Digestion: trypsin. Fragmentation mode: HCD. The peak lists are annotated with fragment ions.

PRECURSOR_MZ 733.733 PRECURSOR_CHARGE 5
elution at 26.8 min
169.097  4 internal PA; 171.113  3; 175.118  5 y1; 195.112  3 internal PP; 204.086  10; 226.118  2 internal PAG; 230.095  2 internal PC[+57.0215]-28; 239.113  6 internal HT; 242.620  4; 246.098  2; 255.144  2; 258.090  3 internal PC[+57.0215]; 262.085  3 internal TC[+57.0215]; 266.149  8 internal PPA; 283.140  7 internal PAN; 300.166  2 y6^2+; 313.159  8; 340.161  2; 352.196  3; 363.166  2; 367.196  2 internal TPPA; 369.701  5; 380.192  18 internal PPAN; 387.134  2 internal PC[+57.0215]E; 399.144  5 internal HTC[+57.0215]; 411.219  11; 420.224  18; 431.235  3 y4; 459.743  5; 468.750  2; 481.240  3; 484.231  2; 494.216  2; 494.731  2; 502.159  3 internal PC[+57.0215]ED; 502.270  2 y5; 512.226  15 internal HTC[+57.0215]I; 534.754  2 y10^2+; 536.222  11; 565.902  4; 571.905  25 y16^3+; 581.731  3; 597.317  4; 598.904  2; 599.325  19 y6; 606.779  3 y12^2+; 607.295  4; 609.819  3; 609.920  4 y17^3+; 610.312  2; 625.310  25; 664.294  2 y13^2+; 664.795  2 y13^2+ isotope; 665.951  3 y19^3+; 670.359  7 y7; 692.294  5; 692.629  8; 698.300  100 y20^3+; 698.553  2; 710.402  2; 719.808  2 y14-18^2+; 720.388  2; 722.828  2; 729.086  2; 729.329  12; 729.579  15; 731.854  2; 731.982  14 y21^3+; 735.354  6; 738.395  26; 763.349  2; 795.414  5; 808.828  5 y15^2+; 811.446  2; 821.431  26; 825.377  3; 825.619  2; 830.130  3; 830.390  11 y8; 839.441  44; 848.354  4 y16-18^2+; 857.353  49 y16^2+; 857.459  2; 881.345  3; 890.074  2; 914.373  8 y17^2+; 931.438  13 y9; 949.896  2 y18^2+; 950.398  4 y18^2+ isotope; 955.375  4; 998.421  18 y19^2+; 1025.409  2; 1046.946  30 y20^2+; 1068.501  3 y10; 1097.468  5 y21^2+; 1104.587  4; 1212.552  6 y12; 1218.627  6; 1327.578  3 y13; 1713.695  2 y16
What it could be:
  EFADDRHTC[+57.0215]ILITPPANPC[+57.0215]EDGSHTC[+57.0215]APAGQAR (confidence 0.99)
Explained intensity: 56%
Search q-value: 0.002
Peptide ends: one end was not made by the enzyme
Order not fixed by the main ion series: E1-I12, C19-E20, G22-S23, G30-A32